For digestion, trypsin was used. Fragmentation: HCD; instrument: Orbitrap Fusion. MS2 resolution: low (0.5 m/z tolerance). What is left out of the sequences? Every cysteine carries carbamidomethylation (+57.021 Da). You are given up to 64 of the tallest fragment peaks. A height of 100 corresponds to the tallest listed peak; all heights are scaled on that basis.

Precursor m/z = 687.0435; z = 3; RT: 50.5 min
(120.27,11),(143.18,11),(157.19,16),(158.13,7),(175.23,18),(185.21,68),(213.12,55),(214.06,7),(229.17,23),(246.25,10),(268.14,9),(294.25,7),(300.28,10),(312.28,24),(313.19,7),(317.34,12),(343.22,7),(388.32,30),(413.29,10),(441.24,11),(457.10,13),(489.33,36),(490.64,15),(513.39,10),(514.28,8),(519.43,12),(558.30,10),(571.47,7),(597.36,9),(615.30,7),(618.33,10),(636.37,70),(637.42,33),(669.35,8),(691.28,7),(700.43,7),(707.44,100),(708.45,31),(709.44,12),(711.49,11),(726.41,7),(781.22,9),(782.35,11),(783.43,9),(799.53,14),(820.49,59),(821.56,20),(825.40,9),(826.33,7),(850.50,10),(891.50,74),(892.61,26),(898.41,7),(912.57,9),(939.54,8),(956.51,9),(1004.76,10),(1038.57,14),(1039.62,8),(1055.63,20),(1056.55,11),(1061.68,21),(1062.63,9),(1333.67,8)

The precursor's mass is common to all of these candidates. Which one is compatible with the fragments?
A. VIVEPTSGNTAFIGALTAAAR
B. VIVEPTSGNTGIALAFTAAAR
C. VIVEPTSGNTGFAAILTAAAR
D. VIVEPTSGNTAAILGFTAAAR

Chosen: B (VIVEPTSGNTGIALAFTAAAR).

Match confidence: near certain
Annotated peaks:
m/z 707.44: y7
m/z 891.50: y9
m/z 636.37: y6
m/z 185.21: a2
m/z 820.49: y8
m/z 213.12: b2
m/z 489.33: y5
m/z 637.42: y6 iso1
m/z 708.45: y7 iso1
m/z 388.32: y4
m/z 892.61: y9 iso1
m/z 312.28: b3
m/z 229.17: y2-NH3
m/z 1061.68: y11
m/z 821.56: y8 iso1
m/z 1055.63: b11
m/z 175.23: y1
m/z 157.19: y1-H2O
m/z 1038.57: b11-NH3
m/z 519.43: b11-H2O++
m/z 317.34: y3
m/z 441.24: b4
m/z 120.27: F immonium
m/z 1056.55: b11 iso1
m/z 246.25: y2
m/z 413.29: a4
m/z 300.28: y3-NH3
m/z 1004.76: y10
m/z 618.33: y6-H2O
m/z 1062.63: y11 iso1
m/z 1333.67: y14
m/z 1039.62: b11-NH3 iso1
m/z 294.25: b3-H2O
m/z 898.41: b19-H2O++
m/z 726.41: b7